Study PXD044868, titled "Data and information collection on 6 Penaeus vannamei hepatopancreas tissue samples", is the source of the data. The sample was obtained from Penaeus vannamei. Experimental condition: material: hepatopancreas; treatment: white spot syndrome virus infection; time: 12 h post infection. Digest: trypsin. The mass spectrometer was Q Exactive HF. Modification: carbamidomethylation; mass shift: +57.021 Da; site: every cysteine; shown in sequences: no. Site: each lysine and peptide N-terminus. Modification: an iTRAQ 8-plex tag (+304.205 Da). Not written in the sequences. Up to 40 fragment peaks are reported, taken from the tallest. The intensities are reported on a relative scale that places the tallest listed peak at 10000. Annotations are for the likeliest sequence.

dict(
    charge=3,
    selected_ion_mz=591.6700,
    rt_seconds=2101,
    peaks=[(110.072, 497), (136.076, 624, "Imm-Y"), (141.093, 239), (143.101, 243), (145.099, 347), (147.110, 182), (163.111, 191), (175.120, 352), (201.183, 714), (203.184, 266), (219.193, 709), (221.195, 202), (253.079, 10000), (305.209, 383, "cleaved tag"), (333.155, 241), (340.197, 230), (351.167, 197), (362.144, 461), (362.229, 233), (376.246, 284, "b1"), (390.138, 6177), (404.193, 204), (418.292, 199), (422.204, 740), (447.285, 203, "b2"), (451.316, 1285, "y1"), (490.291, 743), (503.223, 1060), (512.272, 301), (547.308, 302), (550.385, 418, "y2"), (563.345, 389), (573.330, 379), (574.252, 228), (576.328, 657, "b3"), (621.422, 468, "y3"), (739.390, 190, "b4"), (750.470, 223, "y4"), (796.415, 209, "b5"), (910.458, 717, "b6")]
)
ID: AAEYGNLEAVK (0.99)
Chemical formula: C65[13C]14H129N19[15N]2O24
Precursor mass error: -2.7 ppm
Bonds covered: 10 of 10
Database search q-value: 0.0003
From protein: Ankyrin (C7M84_011259, A0A423T2G5)
Location: 172-182
Order taken from the database: none